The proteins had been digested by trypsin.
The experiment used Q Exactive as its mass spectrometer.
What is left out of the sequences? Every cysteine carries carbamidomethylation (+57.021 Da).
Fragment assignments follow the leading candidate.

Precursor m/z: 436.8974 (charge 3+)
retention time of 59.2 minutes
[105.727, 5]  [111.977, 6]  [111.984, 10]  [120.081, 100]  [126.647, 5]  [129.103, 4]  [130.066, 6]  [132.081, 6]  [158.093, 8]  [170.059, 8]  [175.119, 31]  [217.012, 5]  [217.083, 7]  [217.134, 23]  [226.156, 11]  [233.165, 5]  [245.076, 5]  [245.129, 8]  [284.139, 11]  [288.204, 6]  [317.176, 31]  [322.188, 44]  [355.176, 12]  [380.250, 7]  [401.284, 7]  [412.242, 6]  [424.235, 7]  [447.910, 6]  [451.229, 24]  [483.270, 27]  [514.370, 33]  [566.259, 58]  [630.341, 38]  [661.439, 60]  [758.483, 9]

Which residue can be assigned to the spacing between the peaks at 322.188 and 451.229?
With a residue mass of 129.043, glutamate (E) matches the gap of 129.041.

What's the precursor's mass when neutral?
In daltons, 1307.670, from (m/z − 1.00728) × 3.

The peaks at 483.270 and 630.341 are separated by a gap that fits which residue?
Gap: 147.071 | Match: phenylalanine (F) | Residue mass: 147.068

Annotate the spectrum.
175.12	y1
322.19	y2
451.23	y3
566.26	y4
226.16	b2
483.27	b4
630.34	b5
158.09	y1-NH3
217.08	internal DE-CO
245.08	internal DE
284.14	internal PW
355.18	internal PWA
120.08	F immonium

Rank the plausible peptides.
KPWAFLDEFR
Confidence in the match: near certain

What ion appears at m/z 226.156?
Peak m/z 226.156 -> b2: the first 2 residues (KP), charge 1+.

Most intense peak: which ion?
The peak at m/z 120.081 comes from F immonium, that is, the immonium ion of phenylalanine.

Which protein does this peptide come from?
Long-chain-fatty-acid--CoA ligase (TPE_2471, S5ZWY0, Treponema pedis), residues 7 to 16.

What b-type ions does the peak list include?
b2, b4 and b5.